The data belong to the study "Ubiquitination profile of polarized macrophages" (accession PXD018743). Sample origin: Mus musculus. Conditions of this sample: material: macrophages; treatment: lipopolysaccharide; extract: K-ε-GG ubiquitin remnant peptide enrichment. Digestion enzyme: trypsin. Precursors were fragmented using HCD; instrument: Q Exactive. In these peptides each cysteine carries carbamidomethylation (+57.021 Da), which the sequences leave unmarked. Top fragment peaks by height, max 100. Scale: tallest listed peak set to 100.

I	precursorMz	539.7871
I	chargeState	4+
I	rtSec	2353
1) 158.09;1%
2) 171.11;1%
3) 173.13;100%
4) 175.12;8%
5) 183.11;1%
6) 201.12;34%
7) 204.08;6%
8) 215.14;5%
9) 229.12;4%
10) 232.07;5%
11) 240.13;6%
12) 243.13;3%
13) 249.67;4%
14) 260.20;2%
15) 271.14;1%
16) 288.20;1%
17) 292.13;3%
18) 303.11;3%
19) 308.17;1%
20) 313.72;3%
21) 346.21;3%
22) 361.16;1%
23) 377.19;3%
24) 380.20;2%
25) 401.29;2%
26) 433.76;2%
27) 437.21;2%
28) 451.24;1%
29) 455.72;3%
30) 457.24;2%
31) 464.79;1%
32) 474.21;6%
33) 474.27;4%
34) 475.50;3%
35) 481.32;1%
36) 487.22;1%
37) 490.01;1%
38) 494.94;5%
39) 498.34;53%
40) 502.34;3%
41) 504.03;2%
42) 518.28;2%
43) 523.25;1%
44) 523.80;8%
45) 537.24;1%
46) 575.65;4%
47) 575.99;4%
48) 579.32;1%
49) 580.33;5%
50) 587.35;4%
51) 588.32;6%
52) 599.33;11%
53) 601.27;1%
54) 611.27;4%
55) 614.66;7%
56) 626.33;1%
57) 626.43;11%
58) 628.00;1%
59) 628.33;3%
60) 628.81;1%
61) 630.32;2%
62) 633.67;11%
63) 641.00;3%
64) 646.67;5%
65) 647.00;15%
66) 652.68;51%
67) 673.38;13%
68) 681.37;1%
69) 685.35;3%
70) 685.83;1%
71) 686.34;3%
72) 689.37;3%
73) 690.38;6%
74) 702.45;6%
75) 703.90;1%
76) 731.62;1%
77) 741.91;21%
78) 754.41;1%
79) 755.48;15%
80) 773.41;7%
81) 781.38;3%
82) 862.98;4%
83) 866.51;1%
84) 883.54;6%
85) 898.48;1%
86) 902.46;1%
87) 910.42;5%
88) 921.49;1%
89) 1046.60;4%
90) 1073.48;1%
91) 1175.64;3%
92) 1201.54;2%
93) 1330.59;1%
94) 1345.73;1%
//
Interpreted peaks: y1 +R (175.12), y2 +L (288.20), y3 +L (401.29), y4 +P (498.34), y4²⁺ (249.67), y5 +K (626.43), y5²⁺ (313.72), y6 +E (755.48), y7 +Q (883.54), y8 +Y (1046.60), y8²⁺ (523.80), y9 +E (1175.64), y9²⁺ (588.32), y11 +GI (1345.73), y11²⁺ (673.38), y12²⁺ +H (741.91), y12³⁺ (494.94), y13²⁺ +K(+114.04) (862.98), y13³⁺ (575.65), y14²⁺ +A (898.48), y14³⁺ (599.33), y15³⁺ +C (652.68), b2 +SL (201.12), b3 +C (361.16), y1-NH3 (158.09), y4-NH3 (481.32), y7-NH3 (866.51), y7-NH3²⁺ (433.76), y9-H2O²⁺ (579.32), b2-H2O (183.11), a2 (173.13), GI internal (171.11), CA-CO internal (204.08), IE-CO internal (215.14), CA internal (232.07), IE internal (243.13), YQ internal (292.13), HGI internal (308.17), K(+114.04)H internal (380.20), HGIE internal (437.21), AK(+114.04)H internal (451.24), CAK(+114.04) internal (474.21), CAK(+114.04)H internal (611.27), y13³⁺+i (575.99)
Top hit: SLCAK(+114.04)HGIEYQEKPLLR, 0.99
PTMs: a diglycine remnant of ubiquitin on K5 | Bonds covered: 14 of 16 | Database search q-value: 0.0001 | Source protein: Acyl-CoA 6-desaturase (Fads2, Q9Z0R9) | Species: Mus musculus | Measured neutral mass: 2155.119 Da | Residues whose order the peaks leave open: S1-L2, G7-I8